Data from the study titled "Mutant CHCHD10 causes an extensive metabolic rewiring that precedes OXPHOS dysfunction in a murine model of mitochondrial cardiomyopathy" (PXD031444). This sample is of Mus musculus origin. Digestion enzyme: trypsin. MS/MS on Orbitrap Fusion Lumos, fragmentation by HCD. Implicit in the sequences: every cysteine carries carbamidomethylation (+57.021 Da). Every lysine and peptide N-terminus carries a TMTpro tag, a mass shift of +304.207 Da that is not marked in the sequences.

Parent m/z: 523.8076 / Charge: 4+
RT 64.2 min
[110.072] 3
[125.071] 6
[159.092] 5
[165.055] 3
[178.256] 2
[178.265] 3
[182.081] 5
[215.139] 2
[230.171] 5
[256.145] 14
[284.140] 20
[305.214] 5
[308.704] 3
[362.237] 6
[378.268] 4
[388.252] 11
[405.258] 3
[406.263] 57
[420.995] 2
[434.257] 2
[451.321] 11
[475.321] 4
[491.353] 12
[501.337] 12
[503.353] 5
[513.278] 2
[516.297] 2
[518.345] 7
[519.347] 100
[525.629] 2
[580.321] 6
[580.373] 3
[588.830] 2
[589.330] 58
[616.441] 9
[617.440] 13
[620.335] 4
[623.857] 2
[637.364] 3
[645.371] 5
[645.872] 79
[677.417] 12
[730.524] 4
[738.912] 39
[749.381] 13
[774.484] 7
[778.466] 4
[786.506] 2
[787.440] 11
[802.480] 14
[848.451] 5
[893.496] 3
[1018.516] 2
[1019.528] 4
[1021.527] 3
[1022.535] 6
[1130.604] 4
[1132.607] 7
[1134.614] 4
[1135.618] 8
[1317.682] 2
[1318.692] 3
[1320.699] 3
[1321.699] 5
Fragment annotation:
mz,ion
451.32,y_1
677.42,y_3
778.47,y_4
589.33,y_7^2+
645.87,y_8^2+
738.91,y_9^2+
787.44,y_10^2+
406.26,b_1
519.35,b_2
802.48,b_4
516.30,y_6-17^2+
580.32,y_7-18^2+
637.36,y_8-17^2+
501.34,b_2-18
378.27,a_1
491.35,a_2
774.48,a_4
256.15,internal PW-28
284.14,internal PW
513.28,internal LENR
159.09,W immonium
305.21,tag ion
Likeliest peptide: TIPWLENRTPEK (high, 99%)
Molecular formula: C83[13C]14H156N20[15N]4O26 | Calculated mass: 2091.1974 Da | Precursor error: +1.9 ppm | Bonds covered: 8 of 11 | Protein match: Alpha-actinin-2 (Actn2, Q9JI91) | Organism: Mus musculus